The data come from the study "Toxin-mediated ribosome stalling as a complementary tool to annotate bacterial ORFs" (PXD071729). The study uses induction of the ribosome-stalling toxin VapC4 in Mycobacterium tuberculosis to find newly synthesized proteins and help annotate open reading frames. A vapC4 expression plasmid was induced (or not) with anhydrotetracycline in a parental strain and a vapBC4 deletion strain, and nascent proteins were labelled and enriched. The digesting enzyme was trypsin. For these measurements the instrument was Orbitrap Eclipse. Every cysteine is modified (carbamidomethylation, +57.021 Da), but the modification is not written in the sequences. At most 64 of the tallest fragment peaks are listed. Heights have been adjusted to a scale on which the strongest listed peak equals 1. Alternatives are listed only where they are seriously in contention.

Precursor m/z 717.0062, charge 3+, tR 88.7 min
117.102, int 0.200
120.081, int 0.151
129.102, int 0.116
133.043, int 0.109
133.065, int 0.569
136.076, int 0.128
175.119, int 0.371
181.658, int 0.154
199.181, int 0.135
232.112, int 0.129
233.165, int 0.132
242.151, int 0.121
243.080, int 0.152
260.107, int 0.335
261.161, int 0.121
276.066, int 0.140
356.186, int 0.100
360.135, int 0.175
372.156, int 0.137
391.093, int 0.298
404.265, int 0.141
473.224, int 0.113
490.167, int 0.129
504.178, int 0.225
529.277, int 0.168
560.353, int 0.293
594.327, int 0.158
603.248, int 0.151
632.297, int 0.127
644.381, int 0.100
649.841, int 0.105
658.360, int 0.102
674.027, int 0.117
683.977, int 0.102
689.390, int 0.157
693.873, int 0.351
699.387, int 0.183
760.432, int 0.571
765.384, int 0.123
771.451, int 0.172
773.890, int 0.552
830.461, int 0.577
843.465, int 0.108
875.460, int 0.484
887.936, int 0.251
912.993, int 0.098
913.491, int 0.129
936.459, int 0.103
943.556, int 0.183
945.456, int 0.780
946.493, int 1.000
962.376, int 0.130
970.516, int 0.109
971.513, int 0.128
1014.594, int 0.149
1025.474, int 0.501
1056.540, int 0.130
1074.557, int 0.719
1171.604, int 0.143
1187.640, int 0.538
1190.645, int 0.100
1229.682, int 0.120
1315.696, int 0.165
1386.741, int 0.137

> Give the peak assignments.
y1+ +R (175.119), y3+ +TK (404.265), y5+ +GV (560.353), y6+ +E (689.390), y7+ +A (760.432), y8+ +D (875.460), y9+ +A (946.493), y10+ +Q (1074.557), y11+ +L (1187.640), y11++ (594.327), y12+ +Q (1315.696), y12++ (658.360), y13+ +A (1386.741), y13++ (693.873), y14++ +C (773.890), y16++ +DL (887.936), y17++ +D (945.456), y18++ +C (1025.474), b2+ +VC (260.107), b4+ +DD (490.167), b5+ +L (603.248), b8+ +CAQ (962.376), y10-H2O+ (1056.540), y10-NH3++ (529.277), y12-NH3++ (649.841), y14-NH3++ (765.384), y17-H2O++ (936.459), a2+ (232.112), int. QL (242.151), int. CD (276.066), int. CAQ (360.135), int. CDD (391.093), int. CDDL (504.178), C(cam) immonium (133.043)

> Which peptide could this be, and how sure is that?
VCDDLCAQLQADAEGVTKR, probability 99%

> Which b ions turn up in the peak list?
b2, b4, b5 and b8.

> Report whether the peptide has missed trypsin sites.
The number of missed sites is 1: after K18.